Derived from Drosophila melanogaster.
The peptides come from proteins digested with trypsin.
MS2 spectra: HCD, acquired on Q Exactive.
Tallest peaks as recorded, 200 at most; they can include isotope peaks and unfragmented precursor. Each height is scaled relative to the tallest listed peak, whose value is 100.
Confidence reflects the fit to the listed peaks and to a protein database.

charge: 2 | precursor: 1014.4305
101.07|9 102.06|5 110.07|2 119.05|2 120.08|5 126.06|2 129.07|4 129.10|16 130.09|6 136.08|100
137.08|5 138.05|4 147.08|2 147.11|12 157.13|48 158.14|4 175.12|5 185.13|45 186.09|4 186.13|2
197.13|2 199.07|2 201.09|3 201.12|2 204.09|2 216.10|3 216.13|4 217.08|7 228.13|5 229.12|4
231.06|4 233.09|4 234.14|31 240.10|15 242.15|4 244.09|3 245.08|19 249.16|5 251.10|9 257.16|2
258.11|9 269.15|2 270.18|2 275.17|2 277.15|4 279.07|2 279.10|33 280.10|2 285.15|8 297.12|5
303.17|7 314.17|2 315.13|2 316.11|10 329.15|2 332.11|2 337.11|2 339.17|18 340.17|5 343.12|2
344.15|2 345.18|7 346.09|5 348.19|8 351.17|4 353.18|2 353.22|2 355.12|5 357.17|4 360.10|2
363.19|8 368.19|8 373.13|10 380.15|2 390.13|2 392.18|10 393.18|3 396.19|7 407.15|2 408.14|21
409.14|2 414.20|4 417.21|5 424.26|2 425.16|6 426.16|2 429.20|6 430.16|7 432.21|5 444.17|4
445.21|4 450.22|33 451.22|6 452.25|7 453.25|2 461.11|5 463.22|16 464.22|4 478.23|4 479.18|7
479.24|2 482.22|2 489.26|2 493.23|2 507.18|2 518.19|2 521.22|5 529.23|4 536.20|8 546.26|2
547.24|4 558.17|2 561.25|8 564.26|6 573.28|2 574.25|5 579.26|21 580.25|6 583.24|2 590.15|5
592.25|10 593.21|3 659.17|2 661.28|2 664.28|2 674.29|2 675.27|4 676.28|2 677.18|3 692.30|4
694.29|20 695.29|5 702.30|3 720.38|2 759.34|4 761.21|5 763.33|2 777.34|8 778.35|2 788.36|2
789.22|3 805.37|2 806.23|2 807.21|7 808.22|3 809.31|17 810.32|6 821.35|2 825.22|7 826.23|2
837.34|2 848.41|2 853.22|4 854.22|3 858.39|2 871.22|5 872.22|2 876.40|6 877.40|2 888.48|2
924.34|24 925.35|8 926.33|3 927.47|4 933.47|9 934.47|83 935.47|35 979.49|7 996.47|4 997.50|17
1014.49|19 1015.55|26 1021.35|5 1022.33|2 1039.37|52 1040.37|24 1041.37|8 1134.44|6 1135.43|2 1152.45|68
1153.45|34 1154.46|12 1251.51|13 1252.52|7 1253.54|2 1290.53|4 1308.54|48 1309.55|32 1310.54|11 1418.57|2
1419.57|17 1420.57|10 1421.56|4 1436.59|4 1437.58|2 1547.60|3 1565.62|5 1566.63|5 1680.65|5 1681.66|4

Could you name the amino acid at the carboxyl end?
K, lysine.

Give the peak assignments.
101.07 is imm Q, 102.06 is imm E, 129.10 is y1-H2O+, 130.09 is y1-NH3+, 136.08 is imm Y, 137.08 is imm Y iso1, 147.11 is y1+, 157.13 is a2+, 158.14 is a2+ iso1, 185.13 is b2+, 186.09 is internal QG, 186.13 is b2+ iso1, 199.07 is internal ES-H2O, 201.12 is internal ID-CO, 216.13 is y2-H2O+, 217.08 is internal ES, 229.12 is internal ID, 231.06 is internal DD, 234.14 is y2+, 240.10 is internal EQ-H2O, 245.08 is internal DE, 249.16 is internal LY-CO, 251.10 is internal YD-CO, 258.11 is internal EQ, 270.18 is internal GVI, 277.15 is internal LY, 279.10 is internal YD, 280.10 is internal YD iso1, 285.15 is internal QGV, 297.12 is internal EQG-H2O, 315.13 is internal EQG, 332.11 is internal DES, 345.18 is y3-H2O+, 346.09 is internal DDD, 348.19 is b3+, 355.12 is internal DEQ-H2O, 360.10 is internal DDE, 363.19 is y3+, 373.13 is internal DEQ, 390.13 is internal YDE-H2O, 392.18 is internal LYD, 408.14 is internal YDE, 409.14 is internal YDE iso1, 414.20 is internal EQGV, 430.16 is internal DEQG, 432.21 is y4-H2O+, 445.21 is b4-H2O+, 450.22 is y4+, 451.22 is y4+ iso1, 461.11 is internal DDDD, 463.22 is b4+, 464.22 is b4+ iso1, 521.22 is internal LYDE, 536.20 is internal YDEQ, 561.25 is y5-H2O+, 564.26 is a5+, 574.25 is b5-H2O+, 579.26 is y5+, 592.25 is b5+, 676.28 is y6-H2O+, 694.29 is y6+, 695.29 is y6+ iso1, 702.30 is b6-H2O+, 777.34 is b7+, 778.35 is b7+ iso1, 809.31 is y7+, 810.32 is y7+ iso1, 848.41 is a8+, 858.39 is b8-H2O+, 876.40 is b8+, 924.34 is y8+, 925.35 is y8+ iso1, 1021.35 is y9-H2O+, 1022.33 is y9-NH3+, 1039.37 is y9+, 1040.37 is y9+ iso1, 1041.37 is y9+ iso2, 1134.44 is y10-H2O+, 1152.45 is y10+, 1153.45 is y10+ iso1, 1154.46 is y10+ iso2, 1251.51 is y11+, 1252.52 is y11+ iso1, 1253.54 is y11+ iso2, 1290.53 is y12-H2O+, 1308.54 is y12+, 1309.55 is y12+ iso1, 1419.57 is y13-NH3+, 1420.57 is y13-NH3+ iso1, 1436.59 is y13+, 1437.58 is y13+ iso1

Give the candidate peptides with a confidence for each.
ALYDEQGVIDDDDESESK, probability 0.99

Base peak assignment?
The peak at m/z 136.08 is imm Y: the immonium ion of tyrosine.